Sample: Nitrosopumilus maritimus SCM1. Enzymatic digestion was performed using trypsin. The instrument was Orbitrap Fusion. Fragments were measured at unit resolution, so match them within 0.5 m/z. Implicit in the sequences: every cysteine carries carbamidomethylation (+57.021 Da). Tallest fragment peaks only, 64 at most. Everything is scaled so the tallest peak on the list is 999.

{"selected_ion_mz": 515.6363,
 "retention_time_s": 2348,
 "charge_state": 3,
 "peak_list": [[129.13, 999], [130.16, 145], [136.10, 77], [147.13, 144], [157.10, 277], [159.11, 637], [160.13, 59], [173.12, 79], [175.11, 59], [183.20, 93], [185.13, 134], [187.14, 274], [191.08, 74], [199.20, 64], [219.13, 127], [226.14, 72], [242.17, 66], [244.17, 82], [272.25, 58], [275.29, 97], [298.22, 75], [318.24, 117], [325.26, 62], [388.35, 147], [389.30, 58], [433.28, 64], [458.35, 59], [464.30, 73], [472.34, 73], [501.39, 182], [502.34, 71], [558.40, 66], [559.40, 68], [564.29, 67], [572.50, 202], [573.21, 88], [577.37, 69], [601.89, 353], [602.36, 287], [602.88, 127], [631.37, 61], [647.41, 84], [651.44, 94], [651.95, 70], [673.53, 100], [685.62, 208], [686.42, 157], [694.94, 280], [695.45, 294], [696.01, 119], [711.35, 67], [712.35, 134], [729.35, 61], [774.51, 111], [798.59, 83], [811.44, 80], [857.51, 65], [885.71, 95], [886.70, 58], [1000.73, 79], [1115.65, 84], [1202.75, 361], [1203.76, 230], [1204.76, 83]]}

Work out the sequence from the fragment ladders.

Precursor: m/z 515.6363; charge: 3+; neutral mass: 1543.887 Da.

y-ion ladder, read starting at the C-terminus, from H2O plus a proton (19.018):
y1 147.13: +128.11 = K/Q
y2 275.29: +128.16 = K/Q
y3 388.35: +113.06 = L/I
y4 501.39: +113.04 = L/I
y5 572.50: +71.11 = A
y6 685.62: +113.12 = L/I
y7 798.59: +112.97 = L/I
y8 885.71: +87.12 = S
y9 1000.73: +115.02 = D
y10 1115.65: +114.92 = D
y11 1202.75: +87.10 = S
From the final y ion to the full peptide (MH+): 342.14 = perhaps R + W (order unknown)

b series from the N-terminal end, starting value H+ (1.007):
b ion 157.10: +156.09 = perhaps R, or G + V (order unknown)
b ion 244.17: +87.07 = S

From b 244.17, y 1202.75 and the neutral mass: 98.98 = V

Sequence with mass gaps: <gap 156.09>SVSDDSLLALL(K/Q)(K/Q). L is written for L/I.

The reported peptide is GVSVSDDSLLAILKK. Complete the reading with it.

156.09 = GV (calculated 156.090)
Peptide mass: 1543.882 Da (calculated).

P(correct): 99%
Explained peaks: y1 (147.13), y2 (275.29), y3 (388.35), y4 (501.39), y5 (572.50), y6 (685.62), y7 (798.59), y8 (885.71), y9 (1000.73), y10 (1115.65), y10^2 (558.40), y11 (1202.75), y11^2 (601.89), y12^2 (651.44), y13^2 (694.94), b2 (157.10), b3 (244.17), b3-18 (226.14), b4-18 (325.26), b8-18 (729.35), a2 or y1-18 (129.13), y4 M+1 (502.34), y8 M+1 (886.70), y11 M+1 (1203.76)